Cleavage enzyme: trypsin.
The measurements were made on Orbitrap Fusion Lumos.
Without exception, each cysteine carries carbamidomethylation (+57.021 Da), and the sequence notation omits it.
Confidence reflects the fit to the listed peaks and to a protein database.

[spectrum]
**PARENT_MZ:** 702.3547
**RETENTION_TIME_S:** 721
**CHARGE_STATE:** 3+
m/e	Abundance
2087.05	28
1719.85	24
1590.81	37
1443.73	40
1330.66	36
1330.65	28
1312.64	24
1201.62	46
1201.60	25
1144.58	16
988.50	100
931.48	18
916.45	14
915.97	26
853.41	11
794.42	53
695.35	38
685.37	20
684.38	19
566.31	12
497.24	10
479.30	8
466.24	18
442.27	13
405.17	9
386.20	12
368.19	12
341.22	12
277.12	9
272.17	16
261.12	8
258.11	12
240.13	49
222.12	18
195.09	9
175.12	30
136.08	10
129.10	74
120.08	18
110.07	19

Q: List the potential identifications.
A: EKQEFLEGGVGHVEMLFR [99%]

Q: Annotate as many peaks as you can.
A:
110.07  H immonium
120.08  F immonium
175.12  y1
195.09  int(GH)
240.13  b2-H2O
258.11  int(QE)
277.12  int(EF)
368.19  b3-H2O
386.20  b3
466.24  y7++
497.24  b4-H2O
566.31  y4
695.35  y5
794.42  y6
931.48  y7
988.50  y8
1144.58  y10
1201.62  y11
1312.64  y12-H2O
1330.66  y12
1443.73  y13
1590.81  y14
1719.85  y15

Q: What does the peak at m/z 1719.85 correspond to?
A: That peak, m/z 1719.85, is y15: the last 15 residues (EFLEGGVGHVEMLFR), charge 1+.